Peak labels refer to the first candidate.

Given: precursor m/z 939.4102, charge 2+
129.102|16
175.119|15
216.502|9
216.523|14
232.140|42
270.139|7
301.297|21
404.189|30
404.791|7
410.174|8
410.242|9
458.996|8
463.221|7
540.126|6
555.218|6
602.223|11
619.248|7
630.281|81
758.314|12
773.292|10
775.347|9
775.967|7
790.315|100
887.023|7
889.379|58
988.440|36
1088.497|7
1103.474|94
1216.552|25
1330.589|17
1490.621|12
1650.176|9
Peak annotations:
m/z 175.12: y1 +R
m/z 232.14: y2 +G
m/z 404.19: y4 +GD
m/z 630.28: y6 +PE
m/z 790.32: y7 +C(+57.02)
m/z 889.38: y8 +V
m/z 988.44: y9 +V
m/z 1103.47: y10 +D
m/z 1216.55: y11 +I
m/z 1330.59: y12 +N
m/z 1490.62: y13 +C(+57.02)
m/z 775.35: b8
m/z 1088.50: b11 +DVV
m/z 773.29: y7-NH3
m/z 758.31: b8-NH3
m/z 129.10: a2
Assignment: GVSGSC(+57.02)NIDVVC(+57.02)PEGDGR
Estimated confidence: firm
Mods: carbamidomethylation on C6 and carbamidomethylation on C12
Formula: C73H120N24O30S2
Precursor mass error: +0.8 ppm
From protein: Protease 1 (P15636)
Neutral mass: 1876.806 Da
Order taken from the database: G1-S5, P13-E14, G15-D16

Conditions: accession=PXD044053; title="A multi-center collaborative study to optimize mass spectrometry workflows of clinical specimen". The sample was obtained from Homo sapiens. Digested with trypsin. Acquired with HCD fragmentation.